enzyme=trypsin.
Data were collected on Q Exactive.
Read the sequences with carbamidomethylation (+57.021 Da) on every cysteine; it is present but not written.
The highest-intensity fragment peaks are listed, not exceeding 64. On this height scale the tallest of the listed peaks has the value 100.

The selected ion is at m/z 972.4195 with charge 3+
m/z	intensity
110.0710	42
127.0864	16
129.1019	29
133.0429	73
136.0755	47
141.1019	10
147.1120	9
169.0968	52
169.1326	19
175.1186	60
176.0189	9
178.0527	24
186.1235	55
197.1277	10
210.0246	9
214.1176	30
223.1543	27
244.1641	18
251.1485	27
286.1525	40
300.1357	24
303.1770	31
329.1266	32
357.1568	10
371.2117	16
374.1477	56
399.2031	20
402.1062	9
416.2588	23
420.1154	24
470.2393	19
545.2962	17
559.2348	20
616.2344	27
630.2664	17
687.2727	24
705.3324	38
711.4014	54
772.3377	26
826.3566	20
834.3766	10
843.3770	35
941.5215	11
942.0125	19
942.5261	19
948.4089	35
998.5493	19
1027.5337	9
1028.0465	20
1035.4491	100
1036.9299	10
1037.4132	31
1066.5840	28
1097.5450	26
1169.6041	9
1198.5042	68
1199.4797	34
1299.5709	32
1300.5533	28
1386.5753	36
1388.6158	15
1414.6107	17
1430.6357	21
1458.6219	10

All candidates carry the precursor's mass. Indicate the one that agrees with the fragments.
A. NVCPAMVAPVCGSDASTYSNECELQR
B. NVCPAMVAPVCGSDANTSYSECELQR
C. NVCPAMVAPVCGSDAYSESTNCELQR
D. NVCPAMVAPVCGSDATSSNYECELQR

A (NVCPAMVAPVCGSDASTYSNECELQR). b and y ions matched: 17 for A, 13 for B, 12 for C and 14 for D.

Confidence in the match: 99%
Peak annotations: y(1) 175.1186; y(2) 303.1770; y(3) 416.2588; y(4) 545.2962; y(5) 705.3324; y(6) 834.3766; y(7) 948.4089; y(8) 1035.4491; y(9) 1198.5042; y(10) 1299.5709; y(11) 1386.5753; y(18)^2+ 1036.9299; b(2) 214.1176; b(3) 374.1477; b(7) 772.3377; b(8) 843.3770; b(14) 1458.6219; y(2)-17 286.1525; b(8)-17 826.3566; a(2) 186.1235; int(PA-28) 141.1019; int(PA) 169.0968; int(PV-28) 169.1326; int(PV) 197.1277; int(PAM) 300.1357; int(CPA) 329.1266; int(VCP) 357.1568; int(PAMV) 399.2031; int(CGSD) 420.1154; int(PAMVA) 470.2393; int(PVCGSD) 616.2344; imm(C(cam)) 133.0429; imm(Y) 136.0755